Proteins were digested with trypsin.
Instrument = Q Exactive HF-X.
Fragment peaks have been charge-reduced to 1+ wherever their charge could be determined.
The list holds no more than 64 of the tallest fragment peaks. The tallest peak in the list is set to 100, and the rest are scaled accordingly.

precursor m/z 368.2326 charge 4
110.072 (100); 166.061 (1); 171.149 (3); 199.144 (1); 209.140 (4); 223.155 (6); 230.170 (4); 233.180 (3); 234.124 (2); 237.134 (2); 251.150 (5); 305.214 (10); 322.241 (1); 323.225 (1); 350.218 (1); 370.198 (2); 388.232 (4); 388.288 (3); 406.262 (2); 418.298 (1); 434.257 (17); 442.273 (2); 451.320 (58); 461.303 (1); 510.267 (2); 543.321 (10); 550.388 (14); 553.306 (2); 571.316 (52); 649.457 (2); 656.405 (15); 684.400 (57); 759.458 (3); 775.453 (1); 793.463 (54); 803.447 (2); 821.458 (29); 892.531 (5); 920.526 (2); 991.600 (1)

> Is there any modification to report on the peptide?
Yes, report a TMTpro tag on the N-terminus and a TMTpro tag on K7.

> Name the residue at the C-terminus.
It is lysine (K).

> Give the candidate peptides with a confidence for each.
  [+304.2071]-EHLHVVK[+304.2071] 99%

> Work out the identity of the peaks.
[(110.07, "H immonium"), (171.15, "int. VV-CO"), (199.14, "int. VV"), (209.14, "int. HV-CO"), (223.16, "int. HL-CO"), (237.13, "int. HV"), (251.15, "int. HL"), (305.21, "whole tag"), (350.22, "int. LHV"), (406.26, "a(1)"), (434.26, "b(1)"), (451.32, "y(1)"), (543.32, "a(2)"), (550.39, "y(2)"), (553.31, "b(2)-H2O"), (571.32, "b(2)"), (649.46, "y(3)"), (656.41, "a(3)"), (684.40, "b(3)"), (793.46, "a(4)"), (803.45, "b(4)-H2O"), (821.46, "b(4)"), (892.53, "a(5)"), (920.53, "b(5)")]

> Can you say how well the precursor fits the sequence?
Compared with the calculated m/z (368.2326), the error amounts to +0.1 ppm.

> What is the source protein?
Protein ERGIC-53 (LMAN1, A0A9F2QVW3), residues 449 to 455.

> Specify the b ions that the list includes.
b1, b2, b3, b4 and b5.